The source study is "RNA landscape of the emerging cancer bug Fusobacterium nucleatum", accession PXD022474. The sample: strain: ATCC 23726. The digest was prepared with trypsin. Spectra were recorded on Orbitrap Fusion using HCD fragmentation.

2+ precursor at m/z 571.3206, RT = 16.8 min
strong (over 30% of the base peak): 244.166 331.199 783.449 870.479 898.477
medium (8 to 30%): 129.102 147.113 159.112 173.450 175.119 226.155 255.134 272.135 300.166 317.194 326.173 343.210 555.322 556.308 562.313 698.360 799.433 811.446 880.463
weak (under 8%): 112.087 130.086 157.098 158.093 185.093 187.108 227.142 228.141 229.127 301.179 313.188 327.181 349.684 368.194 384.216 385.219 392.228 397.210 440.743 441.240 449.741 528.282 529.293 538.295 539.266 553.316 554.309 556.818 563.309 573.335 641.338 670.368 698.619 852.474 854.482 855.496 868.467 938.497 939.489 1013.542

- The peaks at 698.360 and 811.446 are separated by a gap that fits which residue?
  gap=113.086; residue=leucine or isoleucine (L/I); residue mass=113.084

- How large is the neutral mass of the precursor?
  Mass (neutral) 1140.627 Da, computed as (m/z − 1.00728) × 2.

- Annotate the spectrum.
    147.11 y1 +K
  244.17 y2 +P
  331.20 y3 +S
  799.43 y8
  187.11 b2 +SV
  343.21 b3 +R
  641.34 b6 +PSN
  698.36 b7 +G
  349.68 b7^2
  811.45 b8 +I
  898.48 b9 +S
  449.74 b9^2
  129.10 y1-H2O
  130.09 y1-NH3
  226.16 y2-H2O
  227.14 y2-NH3
  313.19 y3-H2O
  880.46 b9-H2O
  159.11 a2
  670.37 a7
  783.45 a8
  870.48 a9
  562.31 prec-H2O^2
  157.10 int PS-CO
  185.09 int PS
  112.09 imm. R-NH3

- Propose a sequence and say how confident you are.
  1. SVRPSNGISPK [99%]

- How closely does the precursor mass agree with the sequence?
  The theoretical value, m/z 571.3198, yields a relative error of +1.3 ppm.